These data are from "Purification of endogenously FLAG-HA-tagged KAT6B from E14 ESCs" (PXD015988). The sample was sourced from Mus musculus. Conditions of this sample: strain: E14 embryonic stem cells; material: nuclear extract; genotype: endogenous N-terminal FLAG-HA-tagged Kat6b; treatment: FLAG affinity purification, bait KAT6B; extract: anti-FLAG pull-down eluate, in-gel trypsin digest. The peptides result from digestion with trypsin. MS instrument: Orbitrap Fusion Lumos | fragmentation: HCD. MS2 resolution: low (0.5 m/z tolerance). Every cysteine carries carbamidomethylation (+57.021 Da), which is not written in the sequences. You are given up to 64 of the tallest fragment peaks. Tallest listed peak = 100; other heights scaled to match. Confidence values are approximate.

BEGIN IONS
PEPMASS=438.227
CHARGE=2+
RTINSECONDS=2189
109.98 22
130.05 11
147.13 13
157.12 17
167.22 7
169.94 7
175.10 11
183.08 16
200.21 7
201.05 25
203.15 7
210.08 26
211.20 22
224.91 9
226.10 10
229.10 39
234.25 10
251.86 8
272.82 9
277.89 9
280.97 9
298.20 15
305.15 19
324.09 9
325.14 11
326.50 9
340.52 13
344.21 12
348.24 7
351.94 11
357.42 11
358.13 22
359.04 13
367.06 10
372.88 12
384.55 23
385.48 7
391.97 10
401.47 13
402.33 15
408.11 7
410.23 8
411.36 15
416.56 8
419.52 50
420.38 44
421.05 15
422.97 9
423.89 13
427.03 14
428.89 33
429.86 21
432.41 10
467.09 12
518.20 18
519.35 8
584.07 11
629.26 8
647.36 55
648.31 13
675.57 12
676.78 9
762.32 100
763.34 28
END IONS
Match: LDEVNASK [very strong, 99%]
Mods: none
Matched intensity: 40%
Cleavages seen: 7 of 7
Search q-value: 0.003
Protein: Peregrin (Brpf1, B2RRD7)
Species: Mus musculus
Measured neutral mass: 874.439 Da
Residues the ladder does not order: none
Fragment matches: y1-NH3 (130.05) | y1 (147.13) | a2 or y4-H2O²⁺ (201.05) | y4²⁺ (210.08) | b2 (229.10) | y2 (234.25) | y3 (305.15) | b3 (358.13) | precursor-H2O²⁺ (428.89) | y5 (518.20) | y5 iso1 (519.35) | y6-H2O (629.26) | y6 (647.36) | y6 iso1 (648.31) | y7 (762.32) | y7 iso1 (763.34)